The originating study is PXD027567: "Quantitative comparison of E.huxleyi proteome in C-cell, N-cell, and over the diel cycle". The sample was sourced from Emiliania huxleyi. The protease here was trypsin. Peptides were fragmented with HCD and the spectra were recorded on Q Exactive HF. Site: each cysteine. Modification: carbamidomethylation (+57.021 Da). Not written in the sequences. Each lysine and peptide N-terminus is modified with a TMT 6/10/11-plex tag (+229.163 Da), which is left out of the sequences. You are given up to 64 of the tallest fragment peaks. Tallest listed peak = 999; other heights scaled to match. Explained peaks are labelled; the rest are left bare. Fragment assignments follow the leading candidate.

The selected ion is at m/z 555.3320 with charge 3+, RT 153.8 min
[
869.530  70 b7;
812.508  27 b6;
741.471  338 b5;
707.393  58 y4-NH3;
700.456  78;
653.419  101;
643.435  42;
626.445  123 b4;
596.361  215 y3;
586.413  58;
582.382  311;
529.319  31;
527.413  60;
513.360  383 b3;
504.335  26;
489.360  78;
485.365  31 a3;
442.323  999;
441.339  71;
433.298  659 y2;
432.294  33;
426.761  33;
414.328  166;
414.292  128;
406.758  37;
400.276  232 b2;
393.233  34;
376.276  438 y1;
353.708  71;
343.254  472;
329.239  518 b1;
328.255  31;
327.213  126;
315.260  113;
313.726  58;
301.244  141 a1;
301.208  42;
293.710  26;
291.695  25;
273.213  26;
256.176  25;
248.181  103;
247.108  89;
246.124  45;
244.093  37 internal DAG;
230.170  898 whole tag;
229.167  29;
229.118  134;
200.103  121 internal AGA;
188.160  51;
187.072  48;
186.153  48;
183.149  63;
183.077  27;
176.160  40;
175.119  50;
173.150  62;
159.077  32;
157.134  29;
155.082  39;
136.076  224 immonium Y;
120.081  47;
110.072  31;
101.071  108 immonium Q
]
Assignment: VAILDAGAQYGK [99%]
Modified residues: only the fixed ones | Error: +1.9 ppm | Share of listed intensity explained: 52% | Bond coverage: 10 of 11
Looks chimeric with: LAPAAQALGGPIK [z=3] - b2 414.29, y2 489.36, b4 582.38, y3 586.41, y4 643.44, b5 653.42, y5 700.46